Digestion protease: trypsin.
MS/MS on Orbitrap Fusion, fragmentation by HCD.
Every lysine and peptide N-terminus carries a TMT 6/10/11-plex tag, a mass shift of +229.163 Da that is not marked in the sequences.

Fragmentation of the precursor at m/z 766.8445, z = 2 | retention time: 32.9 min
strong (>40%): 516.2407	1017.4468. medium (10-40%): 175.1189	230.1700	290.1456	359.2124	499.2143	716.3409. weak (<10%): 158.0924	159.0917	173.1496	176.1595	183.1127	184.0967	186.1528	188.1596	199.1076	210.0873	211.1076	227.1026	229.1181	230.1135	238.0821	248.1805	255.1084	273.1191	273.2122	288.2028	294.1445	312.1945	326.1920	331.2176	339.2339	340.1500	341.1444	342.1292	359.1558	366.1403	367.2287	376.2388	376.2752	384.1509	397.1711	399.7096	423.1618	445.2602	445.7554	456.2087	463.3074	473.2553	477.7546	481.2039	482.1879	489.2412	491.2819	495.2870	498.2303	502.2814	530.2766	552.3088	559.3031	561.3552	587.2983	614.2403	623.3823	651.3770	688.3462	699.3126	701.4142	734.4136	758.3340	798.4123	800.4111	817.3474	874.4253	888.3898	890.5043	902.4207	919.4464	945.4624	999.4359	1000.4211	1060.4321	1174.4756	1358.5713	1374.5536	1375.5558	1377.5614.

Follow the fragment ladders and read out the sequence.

For precursor m/z 766.8445 and charge 2+: neutral mass 1531.674 Da.

y series read C-terminus first; origin at water plus a proton (19.018):
y1 175.1189: +156.1011 = R
y2 290.1456: +115.0267 = D
y4 516.2407: +226.0951 = tentatively E + P, order unknown
y6 817.3474: +301.1067 = tentatively D + W, order unknown
y ion 1060.4321: +243.0847 = tentatively D + Q, or E + N, or G + W, order unknown
y ion 1174.4756: +114.0435 = N
Step from the final y ion to the whole peptide (MH+): 358.21 = E with the terminal +229.16

b-ion series, N-terminus onward, starting at 1.007 (a proton):
b1 359.2124: +358.2051 = E with the terminal +229.16
b2 473.2553: +114.0429 = N
b3 530.2766: +57.0213 = G
b4 587.2983: +57.0217 = G
b5 716.3409: +129.0426 = E
b6 902.4207: +186.0798 = W
b7 1017.4468: +115.0261 = D
b ion 1358.5713: +341.1245 = unidentified residues
Remaining mass between the last b ion and MH+ - H2O: 156.10 = R

The steps fix ENGGEWD[226.0951 Da]DR, where a mass stands for residues that they leave open.

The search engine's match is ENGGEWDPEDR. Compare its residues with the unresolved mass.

Gap 226.0951 -> PE (226.095)
Total: 1531.674 Da calculated, 1531.674 Da from the precursor.

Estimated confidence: confident, 99%
Peak identities:
158.0924	y1-NH3
159.0917	W immonium
175.1189	y1
199.1076	int(PE-CO)
227.1026	int(PE)
230.1700	cleaved tag
273.1191	y2-NH3
290.1456	y2
331.2176	a1
342.1292	int(DPE)
359.2124	b1
445.2602	a2
473.2553	b2
498.2303	y4-H2O
499.2143	y4-NH3
502.2814	a3
516.2407	y4
530.2766	b3
559.3031	a4
587.2983	b4
614.2403	y5-NH3
688.3462	a5
699.3126	b5-NH3
716.3409	b5
758.3340	precursor-NH3 2+
817.3474	y6
874.4253	a6
902.4207	b6
999.4359	b7-H2O
1000.4211	b7-NH3
1017.4468	b7
1060.4321	y9
1174.4756	y10
1358.5713	b10